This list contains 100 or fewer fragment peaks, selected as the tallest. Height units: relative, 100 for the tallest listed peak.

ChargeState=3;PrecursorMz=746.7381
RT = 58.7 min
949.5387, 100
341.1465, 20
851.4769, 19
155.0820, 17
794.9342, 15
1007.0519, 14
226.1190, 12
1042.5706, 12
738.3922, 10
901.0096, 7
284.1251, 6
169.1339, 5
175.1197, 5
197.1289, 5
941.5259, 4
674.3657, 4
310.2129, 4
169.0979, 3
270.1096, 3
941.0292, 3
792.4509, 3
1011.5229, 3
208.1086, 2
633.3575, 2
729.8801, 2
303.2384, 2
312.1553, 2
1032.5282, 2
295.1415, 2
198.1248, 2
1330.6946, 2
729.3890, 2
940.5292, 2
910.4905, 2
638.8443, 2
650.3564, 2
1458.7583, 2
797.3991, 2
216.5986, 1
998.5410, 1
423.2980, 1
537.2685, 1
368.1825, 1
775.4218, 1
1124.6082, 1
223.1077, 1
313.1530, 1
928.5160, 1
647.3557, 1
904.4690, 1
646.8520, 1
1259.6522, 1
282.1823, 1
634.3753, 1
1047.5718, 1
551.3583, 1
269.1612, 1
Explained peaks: 175.1197 [y1+], 792.4509 [y7+], 638.8443 [y11++], 674.3657 [y12++], 738.3922 [y13++], 794.9342 [y14++], 851.4769 [y15++], 901.0096 [y16++], 949.5387 [y17++], 1007.0519 [y18++], 1042.5706 [y19++], 155.0820 [b2+], 226.1190 [b3+], 341.1465 [b4+], 537.2685 [b6+], 650.3564 [b7+], 775.4218 [y7-NH3+], 904.4690 [y8-NH3+], 1259.6522 [y11-NH3+], 1330.6946 [y12-NH3+], 1458.7583 [y13-NH3+], 729.3890 [y13-H2O++], 729.8801 [y13-NH3++], 940.5292 [y17-H2O++], 941.0292 [y17-NH3++], 998.5410 [y18-NH3++], 208.1086 [b3-H2O+], 198.1248 [a3+], 313.1530 [a4+], 169.0979 [internal-PA], 169.1339 [internal-PV-CO], 197.1289 [internal-PV], 284.1251 [internal-PAD], 310.2129 [internal-PVL], 312.1553 [internal-DPV], 423.2980 [internal-PVLL], 551.3583 [internal-PVLLQ], 941.5259 [y17-NH3++ isotope]
Best match: GPADPVLLQAQVQEGFGSLRR, firm
Theoretical neutral mass: 2237.1917 Da | Mass error: +0.4 ppm | Protein match: SAC3 domain-containing protein 1 (SAC3D1, A6NKF1) | Protein positions: 193-213 | Protein's organism: Homo sapiens | Neutral mass: 2237.192 Da

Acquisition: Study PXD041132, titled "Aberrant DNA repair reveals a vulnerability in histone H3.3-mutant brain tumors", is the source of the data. Sampled organism(s): Homo sapiens. Digestion of the proteins employed trypsin. How were the spectra acquired? On Q Exactive HF, using HCD.